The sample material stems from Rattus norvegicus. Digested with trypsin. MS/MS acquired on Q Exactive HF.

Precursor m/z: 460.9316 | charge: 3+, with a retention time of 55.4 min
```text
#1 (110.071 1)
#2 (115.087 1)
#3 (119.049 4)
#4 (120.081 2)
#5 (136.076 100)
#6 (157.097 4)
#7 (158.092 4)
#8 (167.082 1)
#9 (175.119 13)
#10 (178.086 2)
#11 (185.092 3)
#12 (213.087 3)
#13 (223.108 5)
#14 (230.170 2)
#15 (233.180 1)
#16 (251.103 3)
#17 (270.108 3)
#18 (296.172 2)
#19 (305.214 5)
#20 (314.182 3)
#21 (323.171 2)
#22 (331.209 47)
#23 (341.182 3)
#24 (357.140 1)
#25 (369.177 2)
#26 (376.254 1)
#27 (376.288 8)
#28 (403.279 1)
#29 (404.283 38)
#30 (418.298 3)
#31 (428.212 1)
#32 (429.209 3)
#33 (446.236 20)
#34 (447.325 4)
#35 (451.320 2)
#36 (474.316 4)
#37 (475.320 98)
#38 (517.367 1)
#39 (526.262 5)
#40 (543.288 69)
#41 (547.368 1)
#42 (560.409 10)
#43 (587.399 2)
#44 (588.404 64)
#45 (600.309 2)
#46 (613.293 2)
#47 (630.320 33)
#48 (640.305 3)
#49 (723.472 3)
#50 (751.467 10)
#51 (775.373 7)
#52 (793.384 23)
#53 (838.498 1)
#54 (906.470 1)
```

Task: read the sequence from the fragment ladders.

Neutral mass 1379.773 Da (precursor m/z 460.9316, 3+).

y series read C-terminus first; origin at water plus a proton (19.018):
y1 175.119: +156.101 = R
y 331.209: +156.090 = a gap that may be R, or G + V (this step gives no order)
y 446.236: +115.027 = D
y 543.288: +97.052 = P
y 630.320: +87.032 = S
y 793.384: +163.064 = Y
y 906.470: +113.086 = L/I
What is left from the last y ion to MH+: 474.31 = a gap that may be A + V, or G + L/I, after taking off the terminal +304.21 (this step gives no order)

b series read N-terminus first; origin at a proton (1.007):
b1 404.283: +403.276 = V with the terminal +304.21
b2 475.320: +71.037 = A
b3 588.404: +113.084 = L/I
b4 751.467: +163.063 = Y
b5 838.498: +87.031 = S

Sequence with mass gaps: [TMTpro]-VALYSPD<156.090>R. I and L are not distinguished.

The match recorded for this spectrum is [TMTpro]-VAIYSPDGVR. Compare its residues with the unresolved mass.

GV weighs 156.090, for the gap of 156.090.
The whole peptide comes to 1379.773 Da, against 1379.773 measured.

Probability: 99%
What each peak is: imm. Y 136.076, b2 475.320, y5 543.288, b3 588.404, y3 331.209, b1 404.283, y6 630.320, y7 793.384, y4 446.236, y1 175.119, a3 560.409, b4 751.467, a1 376.288, y7-H2O 775.373, intact tag 305.214, int(YS-CO) 223.108, y5-NH3 526.262, y1-NH3 158.092, int(GV) 157.097, a2 447.325, int(PDG) 270.108, int(SP) 185.092, y4-NH3 429.209, int(PD) 213.087, int(YS) 251.103, a4 723.472, y3-NH3 314.182, int(PDGV) 369.177, y6-NH3 613.293, b5 838.498, y8 906.470, int(SP-H2O) 167.082, int(SPDG) 357.140